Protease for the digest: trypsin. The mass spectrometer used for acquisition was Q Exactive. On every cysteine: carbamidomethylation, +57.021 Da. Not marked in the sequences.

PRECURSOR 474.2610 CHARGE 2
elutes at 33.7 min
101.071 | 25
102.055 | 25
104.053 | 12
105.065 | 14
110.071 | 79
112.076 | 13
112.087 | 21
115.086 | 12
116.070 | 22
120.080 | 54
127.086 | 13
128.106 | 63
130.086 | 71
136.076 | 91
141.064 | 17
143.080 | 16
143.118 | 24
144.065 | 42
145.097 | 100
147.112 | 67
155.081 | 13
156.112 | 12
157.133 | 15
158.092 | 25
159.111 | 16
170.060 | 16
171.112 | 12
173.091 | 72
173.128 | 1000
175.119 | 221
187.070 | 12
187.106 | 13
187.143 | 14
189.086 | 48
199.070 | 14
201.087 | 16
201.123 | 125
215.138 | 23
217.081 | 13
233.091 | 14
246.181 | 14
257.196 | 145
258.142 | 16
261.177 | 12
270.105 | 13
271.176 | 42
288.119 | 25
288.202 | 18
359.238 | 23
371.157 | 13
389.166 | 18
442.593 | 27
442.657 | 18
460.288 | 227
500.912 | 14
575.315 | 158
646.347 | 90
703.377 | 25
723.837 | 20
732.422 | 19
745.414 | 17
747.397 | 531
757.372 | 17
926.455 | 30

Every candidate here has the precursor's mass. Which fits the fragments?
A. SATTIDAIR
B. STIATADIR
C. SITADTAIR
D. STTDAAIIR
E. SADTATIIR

The answer is C.

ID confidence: very high
Annotation:
Imm-R-NH3 112.09
internal TA-CO 145.10
internal TA-H2O 155.08
y1-NH3 158.09
internal TA 173.09
a2 173.13
y1 175.12
internal AD 187.07
internal IT-CO 187.14
internal DT-CO 189.09
internal DT-H2O 199.07
b2 201.12
internal IT 215.14
internal DT 217.08
y2-NH3 271.18
internal TAD 288.12
y2 288.20
y3 359.24
internal TADT 389.17
y4 460.29
y5 575.32
y6 646.35
y7 747.40